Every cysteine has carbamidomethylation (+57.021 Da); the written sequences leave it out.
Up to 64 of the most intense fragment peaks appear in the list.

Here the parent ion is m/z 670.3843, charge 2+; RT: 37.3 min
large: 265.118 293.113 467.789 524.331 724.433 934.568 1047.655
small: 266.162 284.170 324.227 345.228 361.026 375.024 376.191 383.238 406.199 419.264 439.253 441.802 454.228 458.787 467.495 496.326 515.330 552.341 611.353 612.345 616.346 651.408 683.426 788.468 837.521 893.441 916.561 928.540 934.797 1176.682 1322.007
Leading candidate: YELPLLDLVHK
Match probability: 99%
Next best: none in contention
Modifications: none
Theoretical neutral mass: 1338.7547 Da
Precursor error: -0.5 ppm
Cleavages seen: 9 of 10
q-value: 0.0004
Protein: Biotin synthase (bioB, Q1DCV9)
Species: Myxococcus xanthus
Termini: one end was not made by the enzyme
Stretches of unproven order: H10-K11
Fragment assignments: {"265.12": "a2", "266.16": "y2-H2O", "284.17": "y2", "293.11": "b2", "324.23": "internal LPL", "383.24": "y3", "406.20": "b3", "419.26": "y7^2+", "439.25": "internal PLLD", "458.79": "y8-H2O^2+", "467.79": "y8^2+", "496.33": "y4", "515.33": "y9-H2O^2+", "524.33": "y9^2+", "552.34": "internal PLLDL", "611.35": "y5", "651.41": "internal PLLDLV", "724.43": "y6", "837.52": "y7", "916.56": "y8-H2O", "934.57": "y8", "1047.66": "y9", "1176.68": "y10"}

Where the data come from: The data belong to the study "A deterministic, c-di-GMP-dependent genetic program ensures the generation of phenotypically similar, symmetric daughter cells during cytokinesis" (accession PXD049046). The origin of the sample is Myxococcus xanthus. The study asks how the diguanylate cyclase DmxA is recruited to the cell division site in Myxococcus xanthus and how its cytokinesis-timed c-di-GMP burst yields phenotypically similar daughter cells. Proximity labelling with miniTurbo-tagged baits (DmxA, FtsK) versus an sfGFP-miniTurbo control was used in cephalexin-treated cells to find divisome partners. Sample conditions: material: cells; treatment: biotin 100 µM and cephalexin 35 µg/ml; time: 4 h; medium: 1% CTT liquid medium; extract: streptavidin enrichment of biotinylated proteins, on-bead tryptic digest. Digestion: trypsin. Fragmentation: HCD; instrument: Orbitrap Exploris 480.